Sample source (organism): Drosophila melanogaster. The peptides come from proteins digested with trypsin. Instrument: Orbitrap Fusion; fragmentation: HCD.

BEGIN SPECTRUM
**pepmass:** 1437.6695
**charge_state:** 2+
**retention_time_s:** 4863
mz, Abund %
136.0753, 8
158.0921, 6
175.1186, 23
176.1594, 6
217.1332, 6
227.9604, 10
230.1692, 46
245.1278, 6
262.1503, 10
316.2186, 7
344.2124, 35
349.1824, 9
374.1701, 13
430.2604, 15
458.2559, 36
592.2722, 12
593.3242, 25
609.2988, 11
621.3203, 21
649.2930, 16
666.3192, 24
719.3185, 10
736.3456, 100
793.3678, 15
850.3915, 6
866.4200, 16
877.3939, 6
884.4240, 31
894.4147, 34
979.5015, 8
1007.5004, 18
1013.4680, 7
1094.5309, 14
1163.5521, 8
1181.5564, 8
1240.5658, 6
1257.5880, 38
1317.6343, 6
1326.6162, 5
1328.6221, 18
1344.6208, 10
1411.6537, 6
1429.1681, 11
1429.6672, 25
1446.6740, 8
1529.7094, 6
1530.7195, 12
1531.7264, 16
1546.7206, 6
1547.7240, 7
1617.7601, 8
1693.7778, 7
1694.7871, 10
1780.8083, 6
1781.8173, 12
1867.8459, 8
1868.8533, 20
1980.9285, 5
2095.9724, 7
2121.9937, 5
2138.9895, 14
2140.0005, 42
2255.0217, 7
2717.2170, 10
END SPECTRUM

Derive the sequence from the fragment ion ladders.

Precursor: m/z 1437.6695; charge: 2+; neutral mass: 2873.324 Da.

y series, C-terminal end first, starting from the mass of water plus a proton (19.018):
y1 175.1186: +156.1008 = R
y2 262.1503: +87.0317 = S
y3 349.1824: +87.0321 = S
y5 609.2988: +260.1164 = a gap that may be L/I + M(+15.99), or P + Y (this step gives no order)
y6 666.3192: +57.0204 = G
y8 884.4240: +218.1048 = a gap that may be A + F (this step gives no order)
y9 1013.4680: +129.0440 = E
y11 1257.5880: +244.1200 = a gap that may be F + P, or L/I + M (this step gives no order)
y12 1328.6221: +71.0341 = A
y13 1429.6672: +101.0451 = T
y14 1530.7195: +101.0523 = T
y15 1693.7778: +163.0583 = Y
y16 1780.8083: +87.0305 = S
y17 1867.8459: +87.0376 = S
y18 1980.9285: +113.0826 = L/I
y20 2138.9895: +158.0610 = a gap that may be A + S, or G + T (this step gives no order)
Gap from the last y ion to MH+: 735.34 = a gap (residues unknown)

b ladder (N-terminus first), start = proton (1.007):
b1 344.2124: +343.2051 = N with the terminal +229.16
b2 458.2559: +114.0435 = N
b3 621.3203: +163.0644 = Y
b4 736.3456: +115.0253 = D
b5 793.3678: +57.0222 = G
b6 894.4147: +101.0469 = T
b7 1007.5004: +113.0857 = L/I
b8 1094.5309: +87.0305 = S
b9 1181.5564: +87.0255 = S
b10 1344.6208: +163.0644 = Y
b12 1546.7206: +202.0998 = possibly T + T
b13 1617.7601: +71.0395 = A

What the steps support is (tmt)-NNYDGTLSSYTTA[244.1200 Da]E[218.1048 Da]G[260.1164 Da]SSR; they leave the rest open. Any L could be I.

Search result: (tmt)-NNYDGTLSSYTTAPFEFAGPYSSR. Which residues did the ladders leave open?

244.1200 Da is PF, whose residues add up to 244.121.
218.1048 Da is FA, whose residues add up to 218.106.
260.1164 Da is PY, whose residues add up to 260.116.
Calculated mass 2873.335 Da; observed 2873.324 Da.

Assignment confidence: 0.99
Matched peaks: {"y1": 175.1186, "y2": 262.1503, "y3": 349.1824, "y5": 609.2988, "y6": 666.3192, "y8": 884.4240, "y9": 1013.4680, "y11": 1257.5880, "y12": 1328.6221, "y13": 1429.6672, "y14": 1530.7195, "y15": 1693.7778, "y16": 1780.8083, "y17": 1867.8459, "y18": 1980.9285, "y20": 2138.9895, "b1": 344.2124, "b2": 458.2559, "b3": 621.3203, "b4": 736.3456, "b5": 793.3678, "b6": 894.4147, "b7": 1007.5004, "b8": 1094.5309, "b9": 1181.5564, "b10": 1344.6208, "b12": 1546.7206, "b13": 1617.7601, "y1-NH3": 158.0921, "y5-NH3": 592.2722, "y6-NH3": 649.2930, "y8-H2O": 866.4200, "y11-NH3": 1240.5658, "y13-H2O": 1411.6537, "b4-NH3": 719.3185, "b6-NH3": 877.3939, "b9-H2O": 1163.5521, "b10-H2O": 1326.6162, "a1": 316.2186, "a2": 430.2604, "a3": 593.3242, "a7": 979.5015, "parent-NH3^2+": 1429.1681, "int. PF-CO": 217.1332, "int. PF": 245.1278, "int. PFE": 374.1701, "imm. Y": 136.0753, "cleaved tag": 230.1692, "y14 isotope": 1531.7264, "b12 isotope": 1547.7240, "y15 isotope": 1694.7871, "y16 isotope": 1781.8173}